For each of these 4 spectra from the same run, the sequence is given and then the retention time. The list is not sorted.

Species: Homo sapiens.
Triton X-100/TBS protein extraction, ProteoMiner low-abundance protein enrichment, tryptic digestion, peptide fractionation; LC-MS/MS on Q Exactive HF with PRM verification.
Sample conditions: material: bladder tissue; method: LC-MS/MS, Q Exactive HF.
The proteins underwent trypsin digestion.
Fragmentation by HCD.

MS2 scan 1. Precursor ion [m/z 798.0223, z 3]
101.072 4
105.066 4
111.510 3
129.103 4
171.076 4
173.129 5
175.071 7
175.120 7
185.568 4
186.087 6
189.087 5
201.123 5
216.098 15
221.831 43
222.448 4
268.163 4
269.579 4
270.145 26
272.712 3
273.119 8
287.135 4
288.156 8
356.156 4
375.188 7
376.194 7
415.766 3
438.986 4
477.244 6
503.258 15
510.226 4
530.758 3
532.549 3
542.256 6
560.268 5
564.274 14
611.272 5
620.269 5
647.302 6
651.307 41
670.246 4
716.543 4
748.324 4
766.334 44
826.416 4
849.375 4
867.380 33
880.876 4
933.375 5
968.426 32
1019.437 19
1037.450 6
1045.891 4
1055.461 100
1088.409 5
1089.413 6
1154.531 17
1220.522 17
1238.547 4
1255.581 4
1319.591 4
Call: SSLSGQSSMSGQTVSTTDSSTSNR (almost certain, 99%)
Ion assignments: imm Q (101.072) | internal-ST-H2O (171.076) | internal-SL-CO (173.129) | b2 (175.071) | y1 (175.120) | internal-GQ (186.087) | internal-ST (189.087) | internal-SL (201.123) | internal-QS (216.098) | b3-H2O (270.145) | internal-SGQ (273.119) | internal-GQT (287.135) | b3 (288.156) | b4 (375.188) | y3 (376.194) | y4 (477.244) | b6-H2O (542.256) | b6 (560.268) | y5 (564.274) | b7 (647.302) | y6 (651.307) | y7-H2O (748.324) | y7 (766.334) | y8-H2O (849.375) | y8 (867.380) | y9 (968.426) | y10-H2O (1037.450) | y10 (1055.461) | y11 (1154.531) | b13-H2O (1220.522) | b13 (1238.547) | y12 (1255.581) | b14-H2O (1319.591)
RT (min): 32.5

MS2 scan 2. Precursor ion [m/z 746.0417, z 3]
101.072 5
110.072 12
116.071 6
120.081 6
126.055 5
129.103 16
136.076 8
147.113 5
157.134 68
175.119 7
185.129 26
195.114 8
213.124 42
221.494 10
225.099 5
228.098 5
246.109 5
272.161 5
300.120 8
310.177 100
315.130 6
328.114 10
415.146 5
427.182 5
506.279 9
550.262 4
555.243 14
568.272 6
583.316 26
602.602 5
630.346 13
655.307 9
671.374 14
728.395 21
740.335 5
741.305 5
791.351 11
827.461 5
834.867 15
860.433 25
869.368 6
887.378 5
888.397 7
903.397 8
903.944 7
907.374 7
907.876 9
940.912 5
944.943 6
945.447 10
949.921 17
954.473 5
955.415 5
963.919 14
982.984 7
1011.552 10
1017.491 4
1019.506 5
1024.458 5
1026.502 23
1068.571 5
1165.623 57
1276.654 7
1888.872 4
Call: ALSGTSPDDVQPGPSVGPPSKDK (almost certain, 99%)
Ion assignments: imm Q (101.072) | y1-H2O (129.103) | y1 (147.113) | a2 (157.134) | b2 (185.129) | internal-PP (195.114) | internal-SGT-H2O (228.098) | internal-SGT (246.109) | b3 (272.161) | internal-SPD (300.120) | internal-PDD (328.114) | internal-SPDD (415.146) | internal-PDDV (427.182) | y10++ (506.279) | internal-PDDVQ (555.243) | y12++ (583.316) | y6 (671.374) | y7 (728.395) | y8 (827.461) | y17++ (860.433) | y18++ (903.944) | y19++ (954.473) | y20++ (982.984) | y10 (1011.552) | y21-H2O++ (1017.491) | y21++ (1026.502) | y11 (1068.571) | y12 (1165.623) | y13-NH3 (1276.654)
RT (min): 37.6

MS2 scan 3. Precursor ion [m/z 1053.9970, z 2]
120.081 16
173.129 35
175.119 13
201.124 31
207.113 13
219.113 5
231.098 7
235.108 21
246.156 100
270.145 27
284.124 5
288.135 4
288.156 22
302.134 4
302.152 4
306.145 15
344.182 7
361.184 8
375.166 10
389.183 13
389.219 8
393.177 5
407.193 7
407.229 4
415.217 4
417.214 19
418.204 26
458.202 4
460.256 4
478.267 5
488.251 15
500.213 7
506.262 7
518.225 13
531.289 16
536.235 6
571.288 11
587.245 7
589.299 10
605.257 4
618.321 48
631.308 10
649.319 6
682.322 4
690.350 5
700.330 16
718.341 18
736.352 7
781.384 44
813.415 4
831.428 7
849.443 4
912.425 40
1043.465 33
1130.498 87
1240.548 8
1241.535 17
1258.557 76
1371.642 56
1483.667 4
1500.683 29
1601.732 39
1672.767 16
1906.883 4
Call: SISFATELQSMMYSLGDAR (almost certain, 99%)
Ion assignments: imm F (120.081) | a2 (173.129) | y1 (175.119) | b2 (201.124) | internal-SF-CO (207.113) | internal-FA (219.113) | internal-TE (231.098) | internal-SF (235.108) | y2 (246.156) | b3-H2O (270.145) | internal-ATE-H2O (284.124) | internal-SFA-H2O (288.135) | b3 (288.156) | internal-ATE (302.134) | internal-SFA (306.145) | internal-TEL (344.182) | y3 (361.184) | internal-SFAT (407.193) | internal-ATEL (415.217) | b4-H2O (417.214) | y4 (418.204) | a5 (478.267) | b5-H2O (488.251) | b5 (506.262) | y5 (531.289) | b6-H2O (589.299) | y6 (618.321) | b7-H2O (718.341) | b7 (736.352) | y7 (781.384) | b8-H2O (831.428) | b8 (849.443) | y8 (912.425) | y9 (1043.465) | y10 (1130.498) | y11-H2O (1240.548) | y11-NH3 (1241.535) | y11 (1258.557) | y12 (1371.642) | y13-NH3 (1483.667) | y13 (1500.683) | y14 (1601.732) | y15 (1672.767) | y17 (1906.883)
RT (min): 107.2

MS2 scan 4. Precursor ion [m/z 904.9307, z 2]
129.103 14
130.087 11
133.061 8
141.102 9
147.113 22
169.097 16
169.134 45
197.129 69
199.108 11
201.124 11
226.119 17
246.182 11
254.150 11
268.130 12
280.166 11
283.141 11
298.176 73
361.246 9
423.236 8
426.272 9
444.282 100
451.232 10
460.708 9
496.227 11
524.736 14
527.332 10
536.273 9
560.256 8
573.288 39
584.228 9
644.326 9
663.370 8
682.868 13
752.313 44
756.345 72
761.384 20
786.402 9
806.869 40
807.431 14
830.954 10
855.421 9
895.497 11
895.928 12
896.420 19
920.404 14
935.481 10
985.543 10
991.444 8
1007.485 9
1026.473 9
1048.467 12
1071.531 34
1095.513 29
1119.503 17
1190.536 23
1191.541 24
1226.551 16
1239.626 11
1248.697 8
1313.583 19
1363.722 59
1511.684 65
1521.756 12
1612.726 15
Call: PVTPTSMC(cam)QGSSSGATIK (almost certain, 99%)
Ion assignments: y1-H2O (129.103) | y1-NH3 (130.087) | y1 (147.113) | a2 (169.134) | b2 (197.129) | internal-TP (199.108) | internal-VT (201.124) | b3-H2O (280.166) | b3 (298.176) | y3 (361.246) | y7 (663.370) | y15++ (756.345) | y16++ (806.869) | precursor-H2O++ (895.928) | precursor-NH3++ (896.420) | y10 (935.481) | y11 (1095.513) | y12 (1226.551) | y13 (1313.583) | y15 (1511.684) | y16 (1612.726)
RT (min): 38.3